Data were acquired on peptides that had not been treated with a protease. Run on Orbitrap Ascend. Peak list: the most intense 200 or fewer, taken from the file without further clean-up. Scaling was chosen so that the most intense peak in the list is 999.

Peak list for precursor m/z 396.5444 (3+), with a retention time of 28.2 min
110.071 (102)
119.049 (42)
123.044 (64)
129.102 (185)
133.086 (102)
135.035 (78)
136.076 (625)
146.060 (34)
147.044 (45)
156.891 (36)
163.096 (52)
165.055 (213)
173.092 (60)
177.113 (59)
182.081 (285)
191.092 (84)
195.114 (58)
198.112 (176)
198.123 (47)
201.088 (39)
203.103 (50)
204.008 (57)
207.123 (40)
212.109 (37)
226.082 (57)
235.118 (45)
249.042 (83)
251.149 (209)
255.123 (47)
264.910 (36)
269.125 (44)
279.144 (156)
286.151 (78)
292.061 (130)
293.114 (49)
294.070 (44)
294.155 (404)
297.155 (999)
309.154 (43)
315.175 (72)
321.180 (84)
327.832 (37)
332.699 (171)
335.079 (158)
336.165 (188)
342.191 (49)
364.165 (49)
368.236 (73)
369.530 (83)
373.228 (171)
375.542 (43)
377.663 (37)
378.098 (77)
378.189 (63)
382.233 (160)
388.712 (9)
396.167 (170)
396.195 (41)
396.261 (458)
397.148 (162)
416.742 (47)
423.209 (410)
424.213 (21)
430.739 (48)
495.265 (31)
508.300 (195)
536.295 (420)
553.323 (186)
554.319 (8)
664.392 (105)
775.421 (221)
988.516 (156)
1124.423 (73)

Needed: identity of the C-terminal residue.
It is tyrosine (Y).

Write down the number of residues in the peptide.
9 amino acid residues.

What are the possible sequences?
{"REHLKVNEY": "99%"}

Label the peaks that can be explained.
110.071,immonium H
136.076,immonium Y
182.081,y1
203.103,b3-H2O²⁺
212.109,b3²⁺
269.125,b2-NH3
286.151,b2
293.114,y2-H2O
332.699,b5²⁺
373.228,b6-H2O²⁺
382.233,b6²⁺
423.209,b3
424.213,b3 M+1
430.739,b7-NH3²⁺
495.265,b8-NH3²⁺
508.300,a4
536.295,b4
664.392,b5

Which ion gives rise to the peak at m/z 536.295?
That peak, m/z 536.295, is b4: the first 4 residues (REHL), charge 1+.

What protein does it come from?
FERM, ARHGEF and pleckstrin domain-containing protein 2 (FARP2, O94887), residues 181 to 189.

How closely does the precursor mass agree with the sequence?
The calculated value is m/z 396.5438, and the resulting error is +1.6 ppm.